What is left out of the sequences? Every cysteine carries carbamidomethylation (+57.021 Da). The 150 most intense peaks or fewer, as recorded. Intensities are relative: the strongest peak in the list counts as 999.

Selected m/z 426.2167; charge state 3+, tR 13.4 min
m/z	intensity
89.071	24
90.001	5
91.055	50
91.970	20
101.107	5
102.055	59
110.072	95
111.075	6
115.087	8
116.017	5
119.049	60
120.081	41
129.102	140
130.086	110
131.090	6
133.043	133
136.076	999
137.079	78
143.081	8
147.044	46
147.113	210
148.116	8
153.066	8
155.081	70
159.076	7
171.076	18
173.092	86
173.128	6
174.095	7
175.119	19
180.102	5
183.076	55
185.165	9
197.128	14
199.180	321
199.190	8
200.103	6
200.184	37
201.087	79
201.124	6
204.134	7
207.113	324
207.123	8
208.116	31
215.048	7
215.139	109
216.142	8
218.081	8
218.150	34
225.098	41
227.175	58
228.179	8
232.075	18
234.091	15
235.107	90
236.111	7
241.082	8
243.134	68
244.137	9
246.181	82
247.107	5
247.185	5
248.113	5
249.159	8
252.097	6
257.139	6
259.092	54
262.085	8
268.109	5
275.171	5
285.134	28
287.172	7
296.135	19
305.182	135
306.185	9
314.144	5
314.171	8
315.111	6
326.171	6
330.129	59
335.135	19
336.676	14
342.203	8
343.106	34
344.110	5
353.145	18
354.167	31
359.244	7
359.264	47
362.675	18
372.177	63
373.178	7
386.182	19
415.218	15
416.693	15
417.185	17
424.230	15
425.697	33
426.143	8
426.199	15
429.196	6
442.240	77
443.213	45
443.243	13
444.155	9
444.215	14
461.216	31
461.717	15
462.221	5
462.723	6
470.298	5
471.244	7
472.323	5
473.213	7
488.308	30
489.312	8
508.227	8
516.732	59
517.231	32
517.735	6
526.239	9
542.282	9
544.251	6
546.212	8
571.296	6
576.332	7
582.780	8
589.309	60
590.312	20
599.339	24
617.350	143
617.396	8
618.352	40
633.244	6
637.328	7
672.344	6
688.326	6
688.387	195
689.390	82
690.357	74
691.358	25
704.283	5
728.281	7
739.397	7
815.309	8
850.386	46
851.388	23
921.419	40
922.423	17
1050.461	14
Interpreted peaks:
- y1 +K, 147.113
- y2 +A, 218.150
- y3 +S, 305.182
- y4 +H, 442.240
- y5 +F, 589.309
- y6 +T, 690.357
- y7 +C, 850.386
- y8 +A, 921.419
- y8^2, 461.216
- y9 +E, 1050.461
- b2 +LL, 227.175
- b6, 688.326
- y1-18, 129.102
- y1-17, 130.086
- y2-17, 201.124
- y3-18, 287.172
- y4-18, 424.230
- y5-18, 571.296
- y6-18, 672.344
- y6-18^2, 336.676
- y7-18^2, 416.693
- y7-17^2, 417.185
- y9-18^2, 516.732
- a2, 199.180
- internal HSA, 296.135
- internal LEA, 314.171
- internal TFH, 386.182
- internal TFHS, 473.213
- internal CTFH, 546.212
- immonium K, 101.107
- immonium E, 102.055
- immonium H, 110.072
- immonium F, 120.081
- immonium C(cam), 133.043
- immonium H+i, 111.075
- y1-17+i, 131.090
- y1+i, 148.116
- a2+i, 200.184
- b2+i, 228.179
- y3+i, 306.185
- y4+i, 443.243
- y8^2+i, 461.717
- y8^2+2i, 462.221
- y9-18^2+i, 517.231
- y9-18^2+2i, 517.735
- y5+i, 590.312
- y6+i, 691.358
- y7+i, 851.388
- y8+i, 922.423
Plausible peptides:
  LLEACTFHSAK	very high, 99%
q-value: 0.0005
Measured neutral mass: 1275.628 Da

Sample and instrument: Proteins were digested with trypsin. Instrument and fragmentation method: Q Exactive, HCD.